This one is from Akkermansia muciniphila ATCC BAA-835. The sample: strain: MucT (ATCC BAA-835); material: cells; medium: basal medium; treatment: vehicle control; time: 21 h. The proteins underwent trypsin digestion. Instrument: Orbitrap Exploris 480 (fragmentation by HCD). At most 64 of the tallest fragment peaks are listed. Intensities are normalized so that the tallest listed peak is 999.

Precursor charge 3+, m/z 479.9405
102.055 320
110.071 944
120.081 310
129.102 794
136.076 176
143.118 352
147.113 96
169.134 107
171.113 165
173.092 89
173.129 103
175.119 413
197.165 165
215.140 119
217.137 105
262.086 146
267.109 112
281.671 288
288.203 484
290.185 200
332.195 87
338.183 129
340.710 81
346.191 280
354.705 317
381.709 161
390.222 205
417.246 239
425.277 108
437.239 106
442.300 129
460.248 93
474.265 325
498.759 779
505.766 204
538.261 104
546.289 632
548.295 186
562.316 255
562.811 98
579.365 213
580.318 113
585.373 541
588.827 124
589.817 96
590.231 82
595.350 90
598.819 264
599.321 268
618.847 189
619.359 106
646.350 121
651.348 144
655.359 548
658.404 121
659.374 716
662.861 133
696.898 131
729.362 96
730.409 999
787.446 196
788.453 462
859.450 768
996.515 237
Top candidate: KLTVHEALEELR
Conf.: confident, 99%
Other possibilities: n/a
PTMs: none | Elemental formula: C63H108N18O20 | Error: +0.7 ppm | Intensity explained: 64% | Cleavages seen: 11 of 11 | Protein match: Acyl-[acyl-carrier-protein]--UDP-N-acetylglucosamine O-acyltransferase (lpxA, B2ULY0) | Residues: 222-233 | Protein's organism: Akkermansia muciniphila | Measured neutral mass: 1436.800 Da
Matched peaks:
102.055	imm(E)
110.071	imm(H)
175.119	y1+
215.140	int. LT
267.109	int. HE
281.671	b5-NH3++
288.203	y2+
290.185	b5++
338.183	int. TVH
346.191	b6-NH3++
354.705	b6++
381.709	b7-NH3++
390.222	b7++
417.246	y3+
425.277	b4-NH3+
437.239	y11+++
442.300	b4+
474.265	p-NH3+++
498.759	y8++
546.289	y4+
548.295	y9++
579.365	b5+
589.817	y10-H2O++
598.819	y10++
599.321	y10++ M+1
646.350	y11-H2O++
655.359	y11++
659.374	y5+
730.409	y6+
859.450	y7+
996.515	y8+